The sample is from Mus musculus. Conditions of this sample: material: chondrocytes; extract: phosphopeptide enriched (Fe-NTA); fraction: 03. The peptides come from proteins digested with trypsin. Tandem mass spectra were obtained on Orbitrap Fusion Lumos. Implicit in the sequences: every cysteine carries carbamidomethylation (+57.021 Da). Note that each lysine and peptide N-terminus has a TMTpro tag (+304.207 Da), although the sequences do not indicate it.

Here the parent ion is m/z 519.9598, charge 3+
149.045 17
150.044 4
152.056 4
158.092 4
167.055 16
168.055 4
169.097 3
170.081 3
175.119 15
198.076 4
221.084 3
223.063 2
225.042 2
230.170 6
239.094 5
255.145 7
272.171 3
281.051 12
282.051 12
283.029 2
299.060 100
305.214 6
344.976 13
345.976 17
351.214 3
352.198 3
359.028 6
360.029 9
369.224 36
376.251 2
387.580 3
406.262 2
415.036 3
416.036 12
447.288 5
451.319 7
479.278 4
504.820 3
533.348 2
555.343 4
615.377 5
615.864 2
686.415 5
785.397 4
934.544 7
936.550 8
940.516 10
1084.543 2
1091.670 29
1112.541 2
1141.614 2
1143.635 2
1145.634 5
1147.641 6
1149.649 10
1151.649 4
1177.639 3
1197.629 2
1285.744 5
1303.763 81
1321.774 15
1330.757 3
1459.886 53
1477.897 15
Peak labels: 175.119 is y1 +R, 272.171 is y2 +P, 369.224 is y3 +P, 479.278 is b2 +SS, 504.820 is b4^2 +PK, 158.092 is y1-NH3, 255.145 is y2-NH3, 351.214 is y3-H2O, 352.198 is y3-NH3, 1091.670 is b5-H3PO4, 305.214 is whole tag
Peptide call: SSPKT(ph)PPR
Confidence: 99%
Calculated mass: 1556.8573 Da; Precursor mass error: +0.2 ppm; Protein: GRB2-associated-binding protein 1 (Gab1, Q9QYY0); Location: 500-507; Organism: Mus musculus; Precursor neutral mass: 1556.858 Da; Stretches of unproven order: S1-S2, P3-K4